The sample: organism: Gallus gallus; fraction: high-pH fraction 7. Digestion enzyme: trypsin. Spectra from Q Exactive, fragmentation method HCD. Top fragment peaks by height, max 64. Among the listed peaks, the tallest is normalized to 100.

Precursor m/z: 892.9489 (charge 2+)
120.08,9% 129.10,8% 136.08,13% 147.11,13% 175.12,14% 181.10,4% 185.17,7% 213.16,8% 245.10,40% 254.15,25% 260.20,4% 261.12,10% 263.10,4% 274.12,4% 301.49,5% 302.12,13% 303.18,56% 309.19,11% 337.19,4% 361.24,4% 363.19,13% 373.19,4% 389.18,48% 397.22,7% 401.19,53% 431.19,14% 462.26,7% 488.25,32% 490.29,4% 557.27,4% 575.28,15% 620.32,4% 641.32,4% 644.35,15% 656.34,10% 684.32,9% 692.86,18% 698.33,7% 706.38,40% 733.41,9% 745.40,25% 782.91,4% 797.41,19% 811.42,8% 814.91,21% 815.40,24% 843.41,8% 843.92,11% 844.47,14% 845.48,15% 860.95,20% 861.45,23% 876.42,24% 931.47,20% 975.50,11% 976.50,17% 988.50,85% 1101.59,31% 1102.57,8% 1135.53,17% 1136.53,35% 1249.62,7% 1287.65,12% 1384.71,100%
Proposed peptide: VGPM(+15.99)PWLGPQTDETIK
Conf.: 99%
Mods: oxidation on M4; Error: +1.0 ppm; Share of listed intensity explained: 50%; Backbone bonds with an ion: 12 of 15; From protein: Ferrochelatase (FECH, A0A8V0Y318); Taxon: Gallus gallus; Measured neutral mass: 1783.883 Da; Stretches of unproven order: P9-D12
What each peak is:
120.08,9% [?] 129.10,8% [a2] 136.08,13% [?] 147.11,13% [y1] 175.12,14% [?] 181.10,4% [?] 185.17,7% [?] 213.16,8% [?] 245.10,40% [?] 254.15,25% [b3] 260.20,4% [y2] 261.12,10% [?] 263.10,4% [?] 274.12,4% [?] 301.49,5% [?] 302.12,13% [internal GPM(+15.99)] 303.18,56% [?] 309.19,11% [?] 337.19,4% [b4-CH4SO] 361.24,4% [y3] 363.19,13% [?] 373.19,4% [a4] 389.18,48% [?] 397.22,7% [internal PWL] 401.19,53% [b4] 431.19,14% [?] 462.26,7% [?] 488.25,32% [?] 490.29,4% [y4] 557.27,4% [?] 575.28,15% [?] 620.32,4% [b6-CH4SO] 641.32,4% [internal PM(+15.99)PWL] 644.35,15% [?] 656.34,10% [?] 684.32,9% [b6] 692.86,18% [y12(2+)] 698.33,7% [?] 706.38,40% [?] 733.41,9% [b7-CH4SO] 745.40,25% [?] 782.91,4% [y14-CH4SO(2+)] 797.41,19% [b7] 811.42,8% [y15-CH4SO(2+)] 814.91,21% [y14(2+)] 815.40,24% [y14(2+)+i] 843.41,8% [y15(2+)] 843.92,11% [y15(2+)+i] 844.47,14% [?] 845.48,15% [?] 860.95,20% [prec-CH4SO(2+)] 861.45,23% [prec-CH4SO(2+)+i] 876.42,24% [?] 931.47,20% [y8] 975.50,11% [?] 976.50,17% [?] 988.50,85% [y9] 1101.59,31% [y10] 1102.57,8% [?] 1135.53,17% [?] 1136.53,35% [?] 1249.62,7% [?] 1287.65,12% [y11] 1384.71,100% [y12]